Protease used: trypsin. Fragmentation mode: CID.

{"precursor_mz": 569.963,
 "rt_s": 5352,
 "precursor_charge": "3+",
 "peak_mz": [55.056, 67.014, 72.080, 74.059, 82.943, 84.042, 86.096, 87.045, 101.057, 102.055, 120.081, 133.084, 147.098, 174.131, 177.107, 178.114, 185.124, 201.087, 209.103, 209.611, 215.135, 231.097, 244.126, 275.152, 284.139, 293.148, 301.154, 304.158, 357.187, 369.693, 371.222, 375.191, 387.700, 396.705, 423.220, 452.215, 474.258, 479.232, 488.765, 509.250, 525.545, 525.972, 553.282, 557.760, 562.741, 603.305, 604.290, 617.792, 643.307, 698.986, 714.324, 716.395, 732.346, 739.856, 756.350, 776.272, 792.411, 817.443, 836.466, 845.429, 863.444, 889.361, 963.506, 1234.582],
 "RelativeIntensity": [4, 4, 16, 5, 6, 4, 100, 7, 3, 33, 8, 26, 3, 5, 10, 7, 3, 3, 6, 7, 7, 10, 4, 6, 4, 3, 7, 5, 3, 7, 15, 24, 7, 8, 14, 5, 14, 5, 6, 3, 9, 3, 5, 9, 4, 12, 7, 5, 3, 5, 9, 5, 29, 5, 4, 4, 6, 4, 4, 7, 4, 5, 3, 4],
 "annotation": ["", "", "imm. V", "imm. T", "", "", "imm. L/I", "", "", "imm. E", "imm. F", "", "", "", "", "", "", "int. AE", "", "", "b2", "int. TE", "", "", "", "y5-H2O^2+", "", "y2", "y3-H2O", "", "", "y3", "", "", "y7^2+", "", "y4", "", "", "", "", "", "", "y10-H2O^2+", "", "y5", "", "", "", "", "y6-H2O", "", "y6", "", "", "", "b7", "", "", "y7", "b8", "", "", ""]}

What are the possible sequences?
1. LTLFTESAIEEVAER (secure)

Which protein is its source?
Large ribosomal subunit protein uL4 (rpl4LP, I3R7Q8), residues 234 to 248.

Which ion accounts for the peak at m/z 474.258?
At m/z 474.258 the ion is y4, which denotes the last 4 residues (VAER), charge 1+.

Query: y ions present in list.
y2, y3, y4, y5, y6 and y7.